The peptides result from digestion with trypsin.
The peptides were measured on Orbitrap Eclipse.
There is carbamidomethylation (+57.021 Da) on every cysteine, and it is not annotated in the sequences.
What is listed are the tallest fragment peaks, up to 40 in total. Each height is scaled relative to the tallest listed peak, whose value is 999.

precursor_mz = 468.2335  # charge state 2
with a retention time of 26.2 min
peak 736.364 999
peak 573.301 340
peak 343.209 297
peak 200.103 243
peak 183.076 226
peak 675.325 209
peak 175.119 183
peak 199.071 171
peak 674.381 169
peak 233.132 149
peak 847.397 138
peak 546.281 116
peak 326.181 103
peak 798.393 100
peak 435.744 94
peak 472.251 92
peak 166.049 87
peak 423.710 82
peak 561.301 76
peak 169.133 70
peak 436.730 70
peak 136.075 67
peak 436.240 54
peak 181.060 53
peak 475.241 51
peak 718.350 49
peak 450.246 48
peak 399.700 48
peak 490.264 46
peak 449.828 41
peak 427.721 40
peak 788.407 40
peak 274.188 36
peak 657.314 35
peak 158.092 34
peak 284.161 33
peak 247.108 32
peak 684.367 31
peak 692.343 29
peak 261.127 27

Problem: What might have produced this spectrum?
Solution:
1. AQYTEPAR | almost certain

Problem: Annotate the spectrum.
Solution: 136.08: immonium Y; 158.09: y1-NH3; 175.12: y1; 183.08: b2-NH3; 200.10: b2; 326.18: y3-NH3; 343.21: y3; 423.71: y7-H2O++; 472.25: y4; 573.30: y5; 718.35: y6-H2O; 736.36: y6; 847.40: y7-NH3
Another precursor seems to contribute: M[Oxidation]IEAYHR (2+, m/z 468.22): 261.13: b2; 475.24: y3; 546.28: y4; 675.33: y5; 788.41: y6